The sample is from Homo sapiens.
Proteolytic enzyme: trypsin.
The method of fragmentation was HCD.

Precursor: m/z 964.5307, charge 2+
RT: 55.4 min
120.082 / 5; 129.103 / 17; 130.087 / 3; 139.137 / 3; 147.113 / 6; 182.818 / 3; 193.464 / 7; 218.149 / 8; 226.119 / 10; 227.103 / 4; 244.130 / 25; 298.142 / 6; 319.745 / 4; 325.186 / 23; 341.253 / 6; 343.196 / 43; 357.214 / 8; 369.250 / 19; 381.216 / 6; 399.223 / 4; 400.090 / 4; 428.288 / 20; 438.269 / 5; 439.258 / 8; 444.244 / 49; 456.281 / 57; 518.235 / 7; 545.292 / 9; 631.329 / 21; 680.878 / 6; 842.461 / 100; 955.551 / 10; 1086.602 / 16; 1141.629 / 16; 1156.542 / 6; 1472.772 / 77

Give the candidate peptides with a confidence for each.
DKVLPSFWIPSLTPEAK
How sure: 99%
Could also be: n/a

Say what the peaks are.
| m/z | ion |
|---|---|
| 120.08 | Imm-F |
| 129.10 | y1-18 |
| 130.09 | y1-17 |
| 147.11 | y1 |
| 218.15 | y2 |
| 226.12 | b2-18 |
| 227.10 | b2-17 |
| 244.13 | b2 |
| 298.14 | internal-PEA |
| 325.19 | b3-18 |
| 341.25 | internal-KVL |
| 343.20 | b3 |
| 399.22 | internal-PSLT |
| 428.29 | a4 |
| 438.27 | b4-18 |
| 439.26 | b4-17 |
| 444.24 | y4 |
| 456.28 | b4 |
| 545.29 | y5 |
| 842.46 | y8 |
| 955.55 | y9 |
| 1086.60 | b9 |
| 1141.63 | y10 |
| 1472.77 | y13 |

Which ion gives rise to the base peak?
At m/z 842.461: y8, corresponding to the last 8 residues (PSLTPEAK), charge 1+.

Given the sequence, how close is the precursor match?
Expected m/z 964.5300; deviation +0.7 ppm.

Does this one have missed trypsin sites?
Yes, 1: after K2.

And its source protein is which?
Nitric oxide synthase-interacting protein (NOSIP, Q9Y314), residues 156 to 172.